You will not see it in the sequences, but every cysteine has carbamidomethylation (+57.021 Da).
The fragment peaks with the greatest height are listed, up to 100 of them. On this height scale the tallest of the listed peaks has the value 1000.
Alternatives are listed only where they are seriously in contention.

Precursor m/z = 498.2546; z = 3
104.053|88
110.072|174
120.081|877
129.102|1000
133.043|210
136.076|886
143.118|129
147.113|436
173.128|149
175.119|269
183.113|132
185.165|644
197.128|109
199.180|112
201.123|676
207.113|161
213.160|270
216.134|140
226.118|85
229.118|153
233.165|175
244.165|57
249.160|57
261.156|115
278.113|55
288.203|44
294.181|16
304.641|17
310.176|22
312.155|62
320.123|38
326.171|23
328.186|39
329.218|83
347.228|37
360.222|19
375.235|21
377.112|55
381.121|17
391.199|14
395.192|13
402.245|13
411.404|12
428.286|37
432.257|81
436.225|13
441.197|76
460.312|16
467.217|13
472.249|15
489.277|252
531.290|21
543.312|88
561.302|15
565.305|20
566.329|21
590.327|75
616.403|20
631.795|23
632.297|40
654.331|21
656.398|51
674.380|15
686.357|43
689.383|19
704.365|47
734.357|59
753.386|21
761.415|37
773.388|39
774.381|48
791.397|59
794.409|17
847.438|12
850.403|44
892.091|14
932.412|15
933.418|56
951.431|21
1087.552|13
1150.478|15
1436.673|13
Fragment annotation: y1 (175.119); y2 (288.203); y3 (375.235); y4 (432.257); y5 (489.277); y6 (590.327); y7 (704.365); y8 (791.397); y9 (951.431); b2 (213.160); y5-NH3 (472.249); y7-H2O (686.357); y8-H2O (773.388); y9-H2O (933.418); y9-H2O^2+ (467.217); y11-NH3 (1150.478); y12-H2O^2+ (631.795); a2 (185.165); SEC internal (377.112); imm(C(cam)) (133.043)
Call: LVLSECSNTGGSLR
Match confidence: firm, 99%
Mods: only the fixed ones
Calculated mass: 1491.7351 Da
Matched intensity: 24%
Measured neutral mass: 1491.742 Da
Stretches of unproven order: L1-V2, L3-E5

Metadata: Source species: Capra hircus. Sample conditions: material: rumen fluid. The enzyme used for digestion was trypsin. The mass spectrometer was Q Exactive HF.